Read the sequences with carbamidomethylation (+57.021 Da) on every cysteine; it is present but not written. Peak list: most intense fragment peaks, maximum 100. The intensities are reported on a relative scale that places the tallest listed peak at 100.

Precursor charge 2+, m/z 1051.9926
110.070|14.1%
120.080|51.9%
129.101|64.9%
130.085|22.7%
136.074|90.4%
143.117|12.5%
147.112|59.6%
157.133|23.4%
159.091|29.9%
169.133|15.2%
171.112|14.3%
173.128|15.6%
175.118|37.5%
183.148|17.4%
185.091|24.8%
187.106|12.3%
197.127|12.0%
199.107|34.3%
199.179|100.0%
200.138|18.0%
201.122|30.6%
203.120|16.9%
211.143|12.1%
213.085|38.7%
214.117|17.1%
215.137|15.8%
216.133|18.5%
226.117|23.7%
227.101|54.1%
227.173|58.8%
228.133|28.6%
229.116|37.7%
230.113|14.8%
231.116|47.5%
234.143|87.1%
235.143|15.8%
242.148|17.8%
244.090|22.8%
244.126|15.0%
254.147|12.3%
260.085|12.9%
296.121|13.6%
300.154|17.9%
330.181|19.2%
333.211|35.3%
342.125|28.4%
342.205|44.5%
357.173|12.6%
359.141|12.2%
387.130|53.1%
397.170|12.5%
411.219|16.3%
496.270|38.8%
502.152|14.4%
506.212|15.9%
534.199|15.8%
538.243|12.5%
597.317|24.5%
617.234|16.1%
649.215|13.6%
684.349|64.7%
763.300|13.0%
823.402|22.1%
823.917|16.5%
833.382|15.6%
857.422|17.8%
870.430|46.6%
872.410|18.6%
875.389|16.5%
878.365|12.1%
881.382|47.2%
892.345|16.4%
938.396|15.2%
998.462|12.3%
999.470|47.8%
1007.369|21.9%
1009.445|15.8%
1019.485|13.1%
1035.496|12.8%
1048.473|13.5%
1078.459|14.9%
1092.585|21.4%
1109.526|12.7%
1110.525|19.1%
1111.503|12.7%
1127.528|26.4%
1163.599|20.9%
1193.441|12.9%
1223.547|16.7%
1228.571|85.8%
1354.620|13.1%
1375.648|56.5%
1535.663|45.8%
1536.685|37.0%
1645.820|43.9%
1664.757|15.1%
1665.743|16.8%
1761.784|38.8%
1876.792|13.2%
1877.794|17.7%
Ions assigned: y1 +K at 147.112; y2 +S at 234.143; y3 +V at 333.211; y4 +Y at 496.270; y5 +T at 597.317; y6 +S at 684.349; y7 +W at 870.430; y8 +E at 999.470; y9 +Q at 1127.528; y10 +T at 1228.571; y11 +F at 1375.648; y12 +C at 1535.663; y14 +PE at 1761.784; y14++ at 881.382; y15 +D at 1876.792; b2 +LI at 227.173; b3 +D at 342.205; b7 at 875.389; y1-H2O at 129.101; y1-NH3 at 130.085; y2-H2O at 216.133; y9-H2O at 1109.526; a2 at 199.179; int. DP-CO at 185.091; int. VS at 187.106; int. PE-CO at 199.107; int. ID-CO at 201.122; int. DP at 213.085; int. PE at 227.101; int. ID at 229.116; int. TQ at 230.113; int. DPE at 342.125; int. PEC at 387.130; int. DPEC at 502.152; int. PECF at 534.199; int. PECFTQ at 763.300; imm. F at 120.080; imm. Y at 136.074; imm. W at 159.091; y15 13C at 1877.794
Candidates:
- LIDPECFTQEWSTYVSK, near certain
Elemental formula: C95H139N21O31S
Theoretical neutral mass: 2101.9667 Da
Precursor mass error: +1.9 ppm
Share of listed intensity explained: 60%
Cleavages seen: 14 of 16
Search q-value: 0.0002
Precursor neutral mass: 2101.971 Da
Residues the ladder does not order: P4-E5

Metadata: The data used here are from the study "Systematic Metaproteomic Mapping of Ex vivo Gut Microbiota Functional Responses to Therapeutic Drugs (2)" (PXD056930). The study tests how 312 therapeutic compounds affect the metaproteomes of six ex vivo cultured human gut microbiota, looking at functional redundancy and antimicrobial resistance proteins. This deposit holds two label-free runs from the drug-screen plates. Conditions of this sample: organism: human gut metagenome; material: feces (ex vivo cultured gut microbiota). Proteins were cut into peptides with trypsin. Instrument: Orbitrap Exploris 480; fragmentation: HCD.